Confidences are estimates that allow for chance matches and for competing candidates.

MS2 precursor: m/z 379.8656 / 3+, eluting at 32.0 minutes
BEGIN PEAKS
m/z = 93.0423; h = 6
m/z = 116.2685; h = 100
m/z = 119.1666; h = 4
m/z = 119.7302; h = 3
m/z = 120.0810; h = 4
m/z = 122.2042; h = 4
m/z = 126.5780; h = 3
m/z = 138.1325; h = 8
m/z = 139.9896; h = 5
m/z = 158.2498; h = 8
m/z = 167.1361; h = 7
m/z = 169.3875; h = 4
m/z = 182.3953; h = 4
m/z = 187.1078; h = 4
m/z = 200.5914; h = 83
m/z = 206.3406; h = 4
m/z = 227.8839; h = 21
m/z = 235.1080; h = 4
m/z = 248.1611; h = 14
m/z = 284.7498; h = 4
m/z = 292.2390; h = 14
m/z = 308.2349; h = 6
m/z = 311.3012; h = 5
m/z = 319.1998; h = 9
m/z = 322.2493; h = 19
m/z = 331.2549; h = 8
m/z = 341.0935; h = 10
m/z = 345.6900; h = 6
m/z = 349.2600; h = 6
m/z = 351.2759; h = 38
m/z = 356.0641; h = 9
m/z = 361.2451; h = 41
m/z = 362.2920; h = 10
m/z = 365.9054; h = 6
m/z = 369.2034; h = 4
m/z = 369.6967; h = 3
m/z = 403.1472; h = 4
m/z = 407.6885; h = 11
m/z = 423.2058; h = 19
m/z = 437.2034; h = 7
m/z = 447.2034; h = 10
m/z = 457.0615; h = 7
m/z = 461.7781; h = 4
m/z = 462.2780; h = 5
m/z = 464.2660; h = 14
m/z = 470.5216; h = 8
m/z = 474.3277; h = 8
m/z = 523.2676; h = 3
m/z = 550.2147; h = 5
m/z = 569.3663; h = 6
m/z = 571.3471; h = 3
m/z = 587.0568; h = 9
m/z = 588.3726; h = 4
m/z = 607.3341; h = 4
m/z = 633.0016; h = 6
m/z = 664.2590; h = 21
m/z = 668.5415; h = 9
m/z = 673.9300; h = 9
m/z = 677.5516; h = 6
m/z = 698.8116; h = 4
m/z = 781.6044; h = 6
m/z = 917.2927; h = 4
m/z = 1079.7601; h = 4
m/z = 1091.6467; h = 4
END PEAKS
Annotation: 120.0810 (imm(F)); 248.1611 (y2); 361.2451 (y3); 403.1472 (b4); 474.3277 (y4); 550.2147 (b5); 571.3471 (y5-NH3); 588.3726 (y5); 664.2590 (b6)
Candidate: SAEDFNIITK
Conf.: probable, 95%
PTMs: none
Elemental formula: C50H80N12O18
Theoretical neutral mass: 1136.5714 Da
Mass error: +3.2 ppm
Matched intensity: 15%
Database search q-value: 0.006
Observed mass: 1136.575 Da

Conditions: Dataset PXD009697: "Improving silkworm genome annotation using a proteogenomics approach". organism=Bombyx mori. Proteolysis: trypsin. Measurements were performed with LTQ Orbitrap as the instrument.